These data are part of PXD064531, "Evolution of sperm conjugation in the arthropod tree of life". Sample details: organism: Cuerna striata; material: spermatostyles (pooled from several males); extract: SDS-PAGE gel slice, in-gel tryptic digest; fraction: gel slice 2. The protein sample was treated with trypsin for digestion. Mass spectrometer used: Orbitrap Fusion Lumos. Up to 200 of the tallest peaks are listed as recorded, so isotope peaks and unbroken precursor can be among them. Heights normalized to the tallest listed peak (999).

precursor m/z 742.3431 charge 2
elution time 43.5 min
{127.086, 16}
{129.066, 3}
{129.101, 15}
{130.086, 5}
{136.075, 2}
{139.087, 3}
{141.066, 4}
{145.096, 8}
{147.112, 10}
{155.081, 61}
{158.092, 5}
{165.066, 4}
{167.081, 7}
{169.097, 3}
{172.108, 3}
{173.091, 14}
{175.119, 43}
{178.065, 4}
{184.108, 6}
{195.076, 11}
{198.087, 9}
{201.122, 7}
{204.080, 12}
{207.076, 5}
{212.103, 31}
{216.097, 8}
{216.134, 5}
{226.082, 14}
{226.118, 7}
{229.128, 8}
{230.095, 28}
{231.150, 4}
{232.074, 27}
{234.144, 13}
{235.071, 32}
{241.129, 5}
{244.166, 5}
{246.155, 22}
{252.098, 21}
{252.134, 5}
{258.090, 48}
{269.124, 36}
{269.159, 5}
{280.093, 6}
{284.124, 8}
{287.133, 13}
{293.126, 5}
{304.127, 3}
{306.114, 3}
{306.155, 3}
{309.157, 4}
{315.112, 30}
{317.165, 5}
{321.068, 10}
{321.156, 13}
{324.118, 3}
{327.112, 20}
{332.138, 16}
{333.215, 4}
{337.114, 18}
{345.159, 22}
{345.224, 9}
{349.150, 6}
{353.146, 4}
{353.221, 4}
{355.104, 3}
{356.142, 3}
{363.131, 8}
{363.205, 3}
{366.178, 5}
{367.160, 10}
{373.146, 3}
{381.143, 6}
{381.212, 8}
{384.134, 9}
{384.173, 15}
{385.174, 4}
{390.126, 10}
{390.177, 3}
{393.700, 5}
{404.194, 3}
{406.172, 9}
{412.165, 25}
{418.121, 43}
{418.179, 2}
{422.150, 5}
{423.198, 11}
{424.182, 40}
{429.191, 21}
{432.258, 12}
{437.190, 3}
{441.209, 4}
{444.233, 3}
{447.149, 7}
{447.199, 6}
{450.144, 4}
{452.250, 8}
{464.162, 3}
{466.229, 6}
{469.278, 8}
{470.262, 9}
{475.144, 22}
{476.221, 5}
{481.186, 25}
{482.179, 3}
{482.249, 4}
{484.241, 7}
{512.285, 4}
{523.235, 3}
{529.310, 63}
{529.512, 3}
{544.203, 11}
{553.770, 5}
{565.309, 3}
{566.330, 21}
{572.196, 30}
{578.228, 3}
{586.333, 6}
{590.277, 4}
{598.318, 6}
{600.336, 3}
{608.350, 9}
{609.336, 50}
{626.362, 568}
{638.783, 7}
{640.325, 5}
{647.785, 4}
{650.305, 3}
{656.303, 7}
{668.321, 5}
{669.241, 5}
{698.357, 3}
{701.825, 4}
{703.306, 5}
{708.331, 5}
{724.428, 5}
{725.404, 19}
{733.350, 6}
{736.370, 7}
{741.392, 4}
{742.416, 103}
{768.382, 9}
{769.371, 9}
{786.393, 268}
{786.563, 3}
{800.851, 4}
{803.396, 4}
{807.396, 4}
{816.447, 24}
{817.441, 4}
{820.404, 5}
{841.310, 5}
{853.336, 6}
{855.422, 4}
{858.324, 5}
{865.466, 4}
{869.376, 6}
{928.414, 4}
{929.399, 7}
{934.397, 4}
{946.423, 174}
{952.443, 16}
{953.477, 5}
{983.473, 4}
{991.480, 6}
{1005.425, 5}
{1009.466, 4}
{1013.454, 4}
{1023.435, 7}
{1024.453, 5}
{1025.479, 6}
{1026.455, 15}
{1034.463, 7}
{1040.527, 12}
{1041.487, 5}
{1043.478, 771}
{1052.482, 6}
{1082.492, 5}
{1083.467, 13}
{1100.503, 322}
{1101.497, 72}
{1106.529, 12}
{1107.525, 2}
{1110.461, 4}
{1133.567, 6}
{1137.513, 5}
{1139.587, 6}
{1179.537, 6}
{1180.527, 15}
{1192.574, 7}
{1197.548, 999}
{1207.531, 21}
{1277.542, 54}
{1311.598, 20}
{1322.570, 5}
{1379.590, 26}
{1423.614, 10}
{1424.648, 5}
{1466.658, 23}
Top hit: ATNPGPC(cam)C(cam)PPSVAR
Probability: 99%
Modified residues: carbamidomethylation on C7 and carbamidomethylation on C8
Cleavages seen: 12 of 13
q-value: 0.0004
Order not fixed by the main ion series: A1-T2
Ions assigned:
145.096 → a2
155.081 → b2-H2O
158.092 → y1-NH3
173.091 → b2
175.119 → y1
184.108 → internal-NP-CO
198.087 → internal-TN-H2O
212.103 → internal-NP
216.097 → internal-TN
229.128 → y2-NH3
230.095 → internal-PC(cam)-CO
246.155 → y2
252.134 → internal-PGP
258.090 → internal-PC(cam)
269.124 → b3-H2O
287.133 → b3
315.112 → internal-GPC(cam)
321.068 → internal-C(cam)C(cam)
345.224 → y3
366.178 → b4-H2O
367.160 → b4-NH3
381.212 → internal-PPSV
393.700 → y7^2
412.165 → internal-PGPC(cam)
418.121 → internal-PC(cam)C(cam)
423.198 → b5-H2O
424.182 → b5-NH3
432.258 → y4
441.209 → b5
452.250 → internal-PPSVA
475.144 → internal-GPC(cam)C(cam)
512.285 → y5-NH3
529.310 → y5
572.196 → internal-PGPC(cam)C(cam)
590.277 → y11-H2O^2
608.350 → y6-H2O
609.336 → y6-NH3
626.362 → y6
647.785 → y12-NH3^2
656.303 → y12^2
768.382 → y7-H2O
769.371 → y7-NH3
786.393 → y7
841.310 → b8-NH3
858.324 → b8
928.414 → y8-H2O
929.399 → y8-NH3
946.423 → y8
1025.479 → y9-H2O
1026.455 → y9-NH3
1043.478 → y9
1082.492 → y10-H2O
1083.467 → y10-NH3
1100.503 → y10
1179.537 → y11-H2O
1180.527 → y11-NH3
1197.548 → y11
1311.598 → y12